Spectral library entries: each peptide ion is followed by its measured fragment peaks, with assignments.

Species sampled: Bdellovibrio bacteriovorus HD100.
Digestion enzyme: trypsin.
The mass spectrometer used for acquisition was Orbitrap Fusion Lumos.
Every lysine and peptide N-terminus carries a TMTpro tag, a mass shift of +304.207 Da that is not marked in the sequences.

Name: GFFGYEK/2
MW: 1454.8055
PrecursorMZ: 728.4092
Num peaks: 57
226.815 26
226.831 17
230.169 16
232.176 3
233.179 4
305.214 14 tag ion
323.223 2
332.162 2
362.235 11 b_1
376.286 5
388.285 6
404.280 9
433.271 2
451.318 28 y_1
481.305 6 a_2
509.303 17 b_2
517.291 3
569.917 3
580.363 10 y_2
580.407 2
628.374 5 a_3
650.415 3
650.926 2
656.371 12 b_3
696.891 2
698.444 3
713.392 12 b_4
719.400 2 parent-H2O++
719.951 2
743.422 5 y_3
745.337 3
745.415 3
790.380 5
800.446 15 y_4
848.457 7 a_5
876.450 9 b_5
947.518 12 y_5
992.462 2
994.470 4
1005.493 17 b_6
1007.401 2
1022.520 2
1023.502 3
1051.601 4
1052.607 5
1069.514 3
1094.565 5
1141.558 4
1151.598 6
1155.727 3
1226.653 10
1280.658 5
1294.672 16
1296.671 23
1298.682 100
1301.683 4
1373.483 2
Probability: 0.99

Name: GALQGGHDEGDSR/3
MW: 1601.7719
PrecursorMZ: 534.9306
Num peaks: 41
110.071 20 imm. H
167.055 22
221.084 28
225.042 38
226.822 62
227.040 22
239.094 55
241.091 30
262.150 100 y_2
299.061 64
300.060 12
301.059 23
355.069 9
359.028 9
362.236 14 b_1
405.278 9 a_2
408.167 9 y_7++
415.036 9
416.864 5
433.272 58 b_2
434.199 6 y_4
517.328 9
520.773 10 b_8++
546.354 35 b_3
563.240 26 y_5
671.321 6 b_11++
671.822 10 b_11++ 13C
674.412 10 b_4
678.267 37 y_6
731.434 6 b_5
745.497 10
779.262 7
788.457 15 b_6
815.328 7 y_7
872.349 11 y_8
908.584 12
929.365 29 y_9
956.790 6
1156.022 8
1200.137 6
1333.327 5
Probability: 0.99

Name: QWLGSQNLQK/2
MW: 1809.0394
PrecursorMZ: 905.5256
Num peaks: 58
217.203 4
226.812 23
226.828 69
230.170 20
233.180 17
242.653 4
256.657 4
264.180 5
291.175 6
292.175 21
305.215 25 tag ion
388.287 17
405.277 14 a_1
420.994 4
430.623 4
432.268 5
433.273 100 b_1
434.239 6
450.314 6
451.319 70 y_1
454.236 9
455.238 18
562.351 10 y_2-NH3
579.377 38 y_2
591.359 24 a_2
619.351 52 b_2
692.463 23 y_3
704.441 12 a_3
732.435 54 b_3
745.564 8
774.408 5
789.462 23 b_4
806.507 21 y_4
876.487 17 b_5
893.511 6
896.512 5 parent-H2O++
897.012 31 parent-NH3++
934.556 10 y_5
1004.546 19 b_6
1021.592 18 y_6
1061.583 5 y_7-NH3
1078.617 49 y_7
1090.595 5 a_7
1118.589 20 b_7
1191.695 21 y_8
1222.646 5
1231.678 25 b_8
1342.702 5 b_9-NH3
1359.734 22 b_9
1377.778 37 y_9
1505.825 10
1580.876 12
1631.878 14
1636.888 10
1637.901 13
1648.915 54
1652.924 47
1654.922 56
Probability: 0.99